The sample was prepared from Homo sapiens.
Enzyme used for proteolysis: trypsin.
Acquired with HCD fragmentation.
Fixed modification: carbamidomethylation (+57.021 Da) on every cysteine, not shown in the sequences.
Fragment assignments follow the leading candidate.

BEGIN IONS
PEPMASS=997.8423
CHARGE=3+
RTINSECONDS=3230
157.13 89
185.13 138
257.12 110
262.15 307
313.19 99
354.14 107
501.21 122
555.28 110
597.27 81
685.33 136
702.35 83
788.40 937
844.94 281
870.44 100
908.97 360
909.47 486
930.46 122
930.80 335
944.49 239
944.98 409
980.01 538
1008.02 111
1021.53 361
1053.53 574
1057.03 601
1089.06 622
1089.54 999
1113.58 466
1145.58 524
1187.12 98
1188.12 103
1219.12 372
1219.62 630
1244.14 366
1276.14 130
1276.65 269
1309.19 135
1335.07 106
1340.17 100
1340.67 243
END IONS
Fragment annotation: {"788.40": "y14++", "1219.62": "y22++ isotope", "1089.06": "y20++", "1053.53": "y19++", "980.01": "y18++", "1145.58": "y21++", "909.47": "y16++ isotope", "1113.58": "y21-CH4SO++", "944.98": "y17++ isotope", "1219.12": "y22++", "1244.14": "y23-CH4SO++", "1021.53": "y19-CH4SO++", "908.97": "y16++", "262.15": "y2", "844.94": "y15++", "1276.65": "y23++ isotope", "1340.67": "y24++ isotope", "944.49": "y17++", "185.13": "b2", "685.33": "b6-NH3", "1276.14": "y23++", "257.12": "internal QQ", "555.28": "b5", "1340.17": "y24++", "313.19": "b3", "1187.12": "y22-CH4SO++", "157.13": "a2", "702.35": "b6"}
Best candidate: ALQQNFLAM(ox)AAQLPMSIRINSQASESR (confidence 0.99)
Modifications: oxidation on M9
Elemental formula: C126H211N39O41S2
Precursor error: -0.5 ppm
Protein: AT-rich interactive domain-containing protein 3A (ARID3A, Q99856)
Protein positions: 477-503
Measured neutral mass: 2990.505 Da